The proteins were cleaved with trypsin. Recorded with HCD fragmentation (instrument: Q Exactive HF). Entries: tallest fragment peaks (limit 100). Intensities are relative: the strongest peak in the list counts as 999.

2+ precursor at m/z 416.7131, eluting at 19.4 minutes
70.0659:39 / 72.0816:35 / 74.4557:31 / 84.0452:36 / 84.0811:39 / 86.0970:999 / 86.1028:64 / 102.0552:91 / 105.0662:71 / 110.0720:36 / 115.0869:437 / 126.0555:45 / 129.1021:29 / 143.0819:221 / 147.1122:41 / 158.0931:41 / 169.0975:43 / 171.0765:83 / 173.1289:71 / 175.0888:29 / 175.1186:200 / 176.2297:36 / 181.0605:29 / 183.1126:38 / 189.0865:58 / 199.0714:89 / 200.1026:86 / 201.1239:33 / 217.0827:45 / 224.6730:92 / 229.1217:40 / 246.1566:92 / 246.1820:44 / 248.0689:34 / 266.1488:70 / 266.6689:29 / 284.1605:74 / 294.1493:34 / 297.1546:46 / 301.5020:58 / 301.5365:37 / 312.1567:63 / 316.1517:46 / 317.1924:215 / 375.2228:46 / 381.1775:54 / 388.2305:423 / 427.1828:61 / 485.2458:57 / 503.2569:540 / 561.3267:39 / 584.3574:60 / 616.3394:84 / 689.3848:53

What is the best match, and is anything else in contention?
ESIDAAAR
Confidence: very high

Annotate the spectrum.
ion	m/z
imm L/I	86.10
y5	503.26
y4	388.23
y3	317.19
y1	175.12
y2	246.16
a1	102.06
b2-H2O	199.07
y6	616.34
SI-CO internal	173.13
b3-H2O	312.16
b4-H2O	427.18
a2	189.09
y5-H2O	485.25
SID internal	316.15
b2	217.08
y1-NH3	158.09
SI-H2O internal	183.11
imm E-H2O	84.05
SI internal	201.12
Probably mixed in: AAGASVEVK [z=2] - b2 143.08, y1 147.11, b3 200.10, y2 246.18, y3 375.22, y5 561.33, y7 689.38